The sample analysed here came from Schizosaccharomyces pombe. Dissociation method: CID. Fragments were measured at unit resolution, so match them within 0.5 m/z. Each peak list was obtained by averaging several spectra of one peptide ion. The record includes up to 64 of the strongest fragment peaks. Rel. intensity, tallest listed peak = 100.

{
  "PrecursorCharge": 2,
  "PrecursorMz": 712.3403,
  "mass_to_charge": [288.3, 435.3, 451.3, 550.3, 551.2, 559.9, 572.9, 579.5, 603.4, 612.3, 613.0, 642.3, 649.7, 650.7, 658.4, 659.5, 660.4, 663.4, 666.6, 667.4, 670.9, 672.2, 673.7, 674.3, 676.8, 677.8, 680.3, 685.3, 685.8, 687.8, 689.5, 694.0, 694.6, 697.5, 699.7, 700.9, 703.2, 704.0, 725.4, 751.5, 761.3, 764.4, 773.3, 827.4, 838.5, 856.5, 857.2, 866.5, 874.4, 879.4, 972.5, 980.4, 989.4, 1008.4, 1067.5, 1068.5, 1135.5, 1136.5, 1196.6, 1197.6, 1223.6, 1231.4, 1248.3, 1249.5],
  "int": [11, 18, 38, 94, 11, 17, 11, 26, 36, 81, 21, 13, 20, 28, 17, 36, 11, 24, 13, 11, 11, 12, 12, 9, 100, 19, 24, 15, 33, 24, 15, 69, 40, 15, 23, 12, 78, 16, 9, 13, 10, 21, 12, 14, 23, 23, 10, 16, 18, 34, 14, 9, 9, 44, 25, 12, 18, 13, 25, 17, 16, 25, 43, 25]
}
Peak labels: y_3 +LM(ox)R 435.3, y_4 +D 550.3, y_5 +I 663.4, y_6 +T 764.4, y_7 +D 879.4, y_8 +E 1008.4, y_9 +Q 1136.5, y_10 +S 1223.6, y_10(2+) 612.3, b_7 761.3, b_8 +I 874.4, b_9 +D 989.4, b_6-H2O 642.3, precursor-H2O(2+) 703.2, y_4 M+1 551.2
What it could be:
1. SISQEDTIDLM(ox)R - confident
Modified residues: oxidation on M11 | Calculated mass: 1422.6661 Da | Cleavages seen: 8 of 11 | Protein: Valine--tRNA ligase, mitochondrial (vas1, O14160) | Protein positions: 853-864 | Species: Schizosaccharomyces pombe